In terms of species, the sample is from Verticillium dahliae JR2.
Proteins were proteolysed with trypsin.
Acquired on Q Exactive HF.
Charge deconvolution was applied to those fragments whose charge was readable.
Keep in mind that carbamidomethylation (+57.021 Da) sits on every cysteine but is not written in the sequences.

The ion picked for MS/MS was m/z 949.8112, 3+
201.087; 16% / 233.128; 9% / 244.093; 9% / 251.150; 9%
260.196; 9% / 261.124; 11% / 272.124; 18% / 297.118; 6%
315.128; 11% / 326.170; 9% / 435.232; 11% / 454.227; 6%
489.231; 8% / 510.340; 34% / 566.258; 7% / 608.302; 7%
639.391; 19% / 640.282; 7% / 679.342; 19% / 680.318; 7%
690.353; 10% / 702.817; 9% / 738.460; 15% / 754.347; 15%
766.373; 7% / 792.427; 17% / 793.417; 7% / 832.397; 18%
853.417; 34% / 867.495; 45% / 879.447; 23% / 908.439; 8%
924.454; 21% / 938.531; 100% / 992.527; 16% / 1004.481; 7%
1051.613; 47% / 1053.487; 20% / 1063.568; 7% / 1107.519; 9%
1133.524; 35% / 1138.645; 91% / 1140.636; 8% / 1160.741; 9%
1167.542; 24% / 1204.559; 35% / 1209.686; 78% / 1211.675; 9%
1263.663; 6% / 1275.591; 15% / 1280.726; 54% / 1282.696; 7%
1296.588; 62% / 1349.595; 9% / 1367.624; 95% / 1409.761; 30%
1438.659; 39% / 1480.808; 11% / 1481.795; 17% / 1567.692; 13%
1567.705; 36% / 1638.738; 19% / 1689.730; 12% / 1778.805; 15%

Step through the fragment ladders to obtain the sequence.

From precursor m/z 949.8112 and charge 3+, the neutral mass comes to 2846.412 Da.

y ions in order from the C-terminus, measured from water plus a proton (19.018):
y2 260.196: +241.178 = maybe K + L/I; order not shown
y4 510.340: +250.144 = maybe H + L/I; order not shown
y5 639.391: +129.051 = E
y6 738.460: +99.069 = V
y7 867.495: +129.035 = E
y8 938.531: +71.036 = A
y9 1051.613: +113.082 = L/I
y10 1138.645: +87.032 = S
y11 1209.686: +71.041 = A
y12 1280.726: +71.040 = A
y13 1409.761: +129.035 = E
y14 1480.808: +71.047 = A
Delta mass, final y ion to intact peptide (MH+): 1366.61 = a gap of unknown composition

Reading from the N-terminal end, the b series starts at a proton (1.007):
b2 261.124: +260.117 = maybe L/I + M(+15.99), or P + Y; order not shown
b4 489.231: +228.107 = maybe D + L/I, or E + V, or M + P; order not shown
b6 754.347: +265.116 = maybe H + Q; order not shown
b7 853.417: +99.070 = V
b8 924.454: +71.037 = A
b9 1053.487: +129.033 = E
b10 1167.542: +114.055 = N
b11 1296.588: +129.046 = E
b12 1367.624: +71.036 = A
b13 1438.659: +71.035 = A
b14 1567.705: +129.046 = E
b15 1638.738: +71.033 = A

From these steps alone: [260.117 Da][228.107 Da][265.116 Da]VAENEAAEAASLAEVE[250.144 Da][241.178 Da]. Mass does not tell L from I, so L stands for either.

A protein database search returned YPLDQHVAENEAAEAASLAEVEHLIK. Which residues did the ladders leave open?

260.117 = YP (calculated 260.116)
228.107 = LD (calculated 228.111)
265.116 = QH (calculated 265.117)
250.144 = HL (calculated 250.143)
241.178 = IK (calculated 241.179)
Its calculated mass is 2846.409 Da, and the precursor gives 2846.412.

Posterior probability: 0.99
What each peak is:
  260.196 y2
  510.340 y4
  639.391 y5
  738.460 y6
  867.495 y7
  938.531 y8
  1051.613 y9
  1138.645 y10
  1209.686 y11
  1280.726 y12
  1409.761 y13
  1480.808 y14
  261.124 b2
  489.231 b4
  754.347 b6
  853.417 b7
  924.454 b8
  1053.487 b9
  1167.542 b10
  1296.588 b11
  1367.624 b12
  1438.659 b13
  1567.705 b14
  1638.738 b15
  640.282 b11-17^2
  1349.595 b12-18
  1778.805 b17-18
  233.128 a2
  201.087 AE internal
  244.093 DQ internal
  251.150 HL internal
  272.124 EAA internal
  297.118 AEN-18 internal
  315.128 AEN internal
  326.170 PLD internal
  454.227 PLDQ internal
  690.353 PLDQHV internal